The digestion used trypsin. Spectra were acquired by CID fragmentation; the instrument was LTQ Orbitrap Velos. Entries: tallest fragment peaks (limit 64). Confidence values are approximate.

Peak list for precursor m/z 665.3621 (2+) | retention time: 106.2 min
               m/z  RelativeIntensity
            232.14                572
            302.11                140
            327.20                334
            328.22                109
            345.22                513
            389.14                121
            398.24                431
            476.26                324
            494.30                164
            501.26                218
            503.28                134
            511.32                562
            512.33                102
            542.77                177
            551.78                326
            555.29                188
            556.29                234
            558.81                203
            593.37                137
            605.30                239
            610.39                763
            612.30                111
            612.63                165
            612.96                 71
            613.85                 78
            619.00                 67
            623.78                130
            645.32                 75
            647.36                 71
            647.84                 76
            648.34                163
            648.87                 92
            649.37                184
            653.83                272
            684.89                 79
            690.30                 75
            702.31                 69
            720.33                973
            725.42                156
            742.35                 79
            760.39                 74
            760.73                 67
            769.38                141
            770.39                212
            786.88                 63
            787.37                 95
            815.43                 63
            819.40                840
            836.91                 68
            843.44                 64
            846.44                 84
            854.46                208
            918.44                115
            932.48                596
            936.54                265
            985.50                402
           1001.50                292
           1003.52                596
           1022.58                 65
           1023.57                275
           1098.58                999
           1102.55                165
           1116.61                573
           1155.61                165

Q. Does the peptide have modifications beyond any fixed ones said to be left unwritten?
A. Affirmative: deamidation on Q8.

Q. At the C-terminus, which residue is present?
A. R = arginine.

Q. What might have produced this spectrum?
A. NVLALVDQ[+0.9840]MIGR
Estimated confidence: confident, 99%

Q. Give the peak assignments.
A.
- 232.14: y2
- 327.20: b3
- 345.22: y3
- 398.24: b4
- 476.26: y4
- 494.30: b5-NH3
- 511.32: b5
- 558.81: y10(2+)
- 593.37: b6-NH3
- 605.30: y5
- 610.39: b6
- 702.31: y6-H2O
- 720.33: y6
- 725.42: b7
- 819.40: y7
- 854.46: b8
- 932.48: y8
- 985.50: b9
- 1003.52: y9
- 1098.58: b10
- 1116.61: y10
- 1155.61: b11